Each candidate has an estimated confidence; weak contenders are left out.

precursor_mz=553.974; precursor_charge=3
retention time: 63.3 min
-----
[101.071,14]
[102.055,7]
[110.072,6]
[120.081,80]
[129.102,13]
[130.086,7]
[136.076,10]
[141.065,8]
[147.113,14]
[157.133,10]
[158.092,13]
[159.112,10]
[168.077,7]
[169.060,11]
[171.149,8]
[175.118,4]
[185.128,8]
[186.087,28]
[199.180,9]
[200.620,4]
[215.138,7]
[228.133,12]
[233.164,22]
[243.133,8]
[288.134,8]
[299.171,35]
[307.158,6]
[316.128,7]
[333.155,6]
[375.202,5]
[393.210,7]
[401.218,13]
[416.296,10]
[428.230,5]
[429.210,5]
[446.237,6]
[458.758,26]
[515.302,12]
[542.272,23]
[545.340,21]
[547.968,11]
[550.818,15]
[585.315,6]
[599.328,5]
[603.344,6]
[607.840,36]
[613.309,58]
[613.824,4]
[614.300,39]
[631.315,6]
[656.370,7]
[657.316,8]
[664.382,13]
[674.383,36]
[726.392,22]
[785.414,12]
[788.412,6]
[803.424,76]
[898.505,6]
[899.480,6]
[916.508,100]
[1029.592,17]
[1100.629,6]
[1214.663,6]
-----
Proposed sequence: QGFINAIIEEERLK
Certainty: secure, 99%
Calculated monoisotopic mass: 1658.8992 Da | Matched intensity: 83% | Backbone bonds with an ion: 11 of 13 | Organism: Homo sapiens | Precursor neutral mass: 1658.900 Da
Matched peaks: 101.071 (a1+), 102.055 (immonium E), 120.081 (immonium F), 129.102 (y1-H2O+), 130.086 (y1-NH3+), 147.113 (y1+), 157.133 (int. AI-CO), 158.092 (a2+), 168.077 (b2-H2O+), 169.060 (b2-NH3+), 185.128 (int. AI), 186.087 (b2+), 215.138 (int. IE-CO), 228.133 (int. IN), 243.133 (int. IE), 299.171 (int. INA), 316.128 (b3-NH3+), 333.155 (b3+), 375.202 (int. FIN), 393.210 (y6-H2O++), 416.296 (y3+), 428.230 (b4-H2O+), 429.210 (b4-NH3+), 446.237 (b4+), 458.758 (y7++), 515.302 (y8++), 542.272 (b5-H2O+), 545.340 (y4+), 547.968 (precursor-H2O+++), 550.818 (y9++), 599.328 (y10-NH3++), 607.840 (y10++), 613.309 (b6-H2O+), 631.315 (b6+), 656.370 (y5-H2O+), 664.382 (y11++), 674.383 (y5+), 726.392 (b7-H2O+), 785.414 (y6-H2O+), 803.424 (y6+), 898.505 (y7-H2O+), 899.480 (y7-NH3+), 916.508 (y7+), 1029.592 (y8+), 1100.629 (y9+), 1214.663 (y10+)

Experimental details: Source organism: Homo sapiens. Experimental condition: material: ejaculated spermatozoa. The proteins had been digested by trypsin. The spectra were recorded with HCD fragmentation.